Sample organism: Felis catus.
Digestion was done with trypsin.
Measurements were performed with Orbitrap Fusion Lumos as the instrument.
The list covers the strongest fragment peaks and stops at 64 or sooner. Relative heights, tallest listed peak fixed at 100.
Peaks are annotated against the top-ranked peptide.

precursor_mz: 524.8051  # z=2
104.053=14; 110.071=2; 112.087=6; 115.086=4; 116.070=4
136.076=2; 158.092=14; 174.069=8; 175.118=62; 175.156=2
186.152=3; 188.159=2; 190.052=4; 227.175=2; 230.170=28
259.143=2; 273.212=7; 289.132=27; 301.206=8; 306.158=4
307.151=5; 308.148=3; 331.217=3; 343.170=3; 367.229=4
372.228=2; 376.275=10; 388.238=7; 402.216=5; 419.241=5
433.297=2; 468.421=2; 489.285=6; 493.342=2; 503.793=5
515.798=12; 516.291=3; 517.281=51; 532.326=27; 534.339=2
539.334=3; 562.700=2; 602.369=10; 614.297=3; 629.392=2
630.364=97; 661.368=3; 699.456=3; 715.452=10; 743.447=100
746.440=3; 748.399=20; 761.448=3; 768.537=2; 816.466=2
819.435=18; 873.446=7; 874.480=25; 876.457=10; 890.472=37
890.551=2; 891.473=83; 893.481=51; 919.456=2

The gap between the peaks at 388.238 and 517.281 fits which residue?
Spacing 129.043 -> glutamate (E), residue mass 129.043.

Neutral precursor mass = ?
Result 1047.596 Da; calc: (m/z − 1.00728) × 2.

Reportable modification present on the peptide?
Yes. Reportable: a TMT 6/10/11-plex tag on the N-terminus.

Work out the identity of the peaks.
175.118	y1 +R
306.158	y2 +M
419.241	y3 +L
532.326	y4 +L
661.368	y5 +E
748.399	y6 +S
301.206	b1 +[+229.1629]-A
388.238	b2 +S
517.281	b3 +E
630.364	b4 +L
743.447	b5 +L
874.480	b6 +M
158.092	y1-NH3
289.132	y2-NH3
402.216	y3-NH3
273.212	a1
489.285	a3
602.369	a4
715.452	a5
515.798	precursor-H2O^2
516.291	precursor-NH3^2
227.175	internal LL
104.053	imm. M
112.087	imm. R-NH3
230.170	whole tag

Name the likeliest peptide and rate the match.
[+229.1629]-ASELLMR
Estimated confidence: 0.99

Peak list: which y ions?
y1, y2, y3, y4, y5 and y6.

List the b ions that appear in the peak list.
b1, b2, b3, b4, b5 and b6.

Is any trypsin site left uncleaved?
No, none.